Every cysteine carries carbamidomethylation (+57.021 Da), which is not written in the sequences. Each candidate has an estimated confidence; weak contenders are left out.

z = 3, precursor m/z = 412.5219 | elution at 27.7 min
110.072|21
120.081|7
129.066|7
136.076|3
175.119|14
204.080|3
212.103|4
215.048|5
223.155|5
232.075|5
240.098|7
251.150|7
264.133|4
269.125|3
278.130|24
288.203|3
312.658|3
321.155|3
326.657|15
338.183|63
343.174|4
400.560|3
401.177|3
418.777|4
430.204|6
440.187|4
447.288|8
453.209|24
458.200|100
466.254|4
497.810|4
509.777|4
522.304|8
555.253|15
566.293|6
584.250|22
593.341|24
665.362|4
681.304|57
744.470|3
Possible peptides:
1. DREGPPMDYR (99%)
PTMs: none; Elemental formula: C51H78N16O18S; Theoretical neutral mass: 1234.5401 Da; Protein match: RNA-binding protein 6 (RBM6, P78332); Protein positions: 127-136; Protein's organism: Homo sapiens; Neutral mass: 1234.544 Da; Order taken from the database: D1-E3
Peak identities: 136.076 -> imm Y; 175.119 -> y1; 269.125 -> b5-H2O 2+; 278.130 -> b5 2+; 321.155 -> y2-NH3; 326.657 -> b6 2+; 338.183 -> y2; 343.174 -> internal REG; 401.177 -> b3; 430.204 -> a4; 440.187 -> b4-H2O; 453.209 -> y3; 458.200 -> b4; 555.253 -> b5; 584.250 -> y4; 681.304 -> y5

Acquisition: The origin of the sample is Homo sapiens. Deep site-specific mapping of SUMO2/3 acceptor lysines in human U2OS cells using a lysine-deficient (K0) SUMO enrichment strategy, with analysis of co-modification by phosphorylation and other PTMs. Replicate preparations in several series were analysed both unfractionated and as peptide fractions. Recorded for this sample: strain: U2OS; material: cells; method: Q Exactive HF. Protease: trypsin. The experiment used HCD for fragmentation.